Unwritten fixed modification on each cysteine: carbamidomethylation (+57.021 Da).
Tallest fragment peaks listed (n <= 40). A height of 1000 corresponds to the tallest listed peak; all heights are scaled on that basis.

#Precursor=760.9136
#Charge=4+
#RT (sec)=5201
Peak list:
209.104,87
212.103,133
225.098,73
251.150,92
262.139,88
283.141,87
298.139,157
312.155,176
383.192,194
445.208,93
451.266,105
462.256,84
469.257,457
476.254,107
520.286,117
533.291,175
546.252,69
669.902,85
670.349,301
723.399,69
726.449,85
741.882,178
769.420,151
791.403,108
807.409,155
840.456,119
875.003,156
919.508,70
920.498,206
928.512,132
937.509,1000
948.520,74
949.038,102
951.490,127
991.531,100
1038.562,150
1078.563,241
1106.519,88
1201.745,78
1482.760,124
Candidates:
1. LLSHCLLVTLAAH[Oxidation]LPAEFTPAVHASLDK: long shot
Fragment assignments: int. HA 209.104, int. SH 225.098, y2 262.139, int. PAE 298.139, int. PAEF 445.208, b4 451.266, y4 462.256, y9²⁺ 469.257, y5 533.291, int. PAEFT 546.252, y6 670.349, b13²⁺ 723.399, y14²⁺ 741.882, y7 769.420, y8 840.456, b17²⁺ 928.512, y9 937.509, y10 1038.562, y14 1482.760

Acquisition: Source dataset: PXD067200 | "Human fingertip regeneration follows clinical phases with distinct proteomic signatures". Sample species: Homo sapiens. Sample details: material: wound fluid; clinical group: fingertip amputation wound; treatment: silicone finger cap. Digestion protease: trypsin. Acquisition was done on Q Exactive HF.